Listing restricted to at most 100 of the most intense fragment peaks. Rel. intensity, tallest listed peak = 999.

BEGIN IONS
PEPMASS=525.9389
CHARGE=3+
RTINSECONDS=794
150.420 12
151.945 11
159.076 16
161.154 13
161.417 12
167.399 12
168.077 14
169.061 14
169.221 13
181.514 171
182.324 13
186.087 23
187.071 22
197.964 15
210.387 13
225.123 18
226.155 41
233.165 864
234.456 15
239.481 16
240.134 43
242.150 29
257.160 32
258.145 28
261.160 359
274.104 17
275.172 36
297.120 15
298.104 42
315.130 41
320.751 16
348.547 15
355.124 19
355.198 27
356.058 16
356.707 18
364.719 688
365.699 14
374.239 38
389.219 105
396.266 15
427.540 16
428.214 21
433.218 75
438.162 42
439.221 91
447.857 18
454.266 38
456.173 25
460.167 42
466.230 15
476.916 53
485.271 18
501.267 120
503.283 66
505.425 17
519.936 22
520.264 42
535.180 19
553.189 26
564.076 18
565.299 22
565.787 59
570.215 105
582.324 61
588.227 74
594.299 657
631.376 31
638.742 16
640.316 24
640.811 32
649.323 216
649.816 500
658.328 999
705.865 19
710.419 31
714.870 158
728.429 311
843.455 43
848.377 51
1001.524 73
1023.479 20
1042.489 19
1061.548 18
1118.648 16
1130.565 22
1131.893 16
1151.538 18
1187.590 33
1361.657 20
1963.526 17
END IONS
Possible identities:
#1 FLQGEGTDPKEVQK, firm, 99%
Mass error: +0.5 ppm
Share of listed intensity explained: 83%
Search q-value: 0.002
Protein's organism: Chlamydomonas reinhardtii
Precursor neutral mass: 1574.795 Da
Assignments: y12++ (658.328), a2 (233.165), y6++ (364.719), y11++ (594.299), y12-NH3++ (649.816), b2 (261.160), y6 (728.429), y12-H2O++ (649.323), y13++ (714.870), y9++ (501.267), b3 (389.219), y12+++ (439.221), y9 (1001.524), y4 (503.283), internal PKEVQ (582.324), y10++ (565.787), y13+++ (476.916), b8 (848.377), y7 (843.455), prec-NH3+++ (520.264), internal QGE (315.130), internal PK (226.155), internal PKEV (454.266), y3 (374.239), y2 (275.172), y11 (1187.590), y2-H2O (257.160), y5 (631.376), y6-H2O (710.419), internal LQ (242.150), y2-NH3 (258.145), internal PKE (355.198), internal QG (186.087), prec-H2O+++ (519.936), y10 (1130.565), internal GE (187.071), internal LQGE (428.214), y13-H2O++ (705.865), y4-H2O (485.271), internal GTD (274.104), internal GT (159.076), internal QGE-H2O (297.120), internal GE-H2O (169.061)

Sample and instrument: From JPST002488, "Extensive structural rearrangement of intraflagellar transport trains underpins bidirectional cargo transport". Sample source (organism): Chlamydomonas reinhardtii. Proteins were digested with trypsin. MS/MS acquired on Orbitrap Eclipse.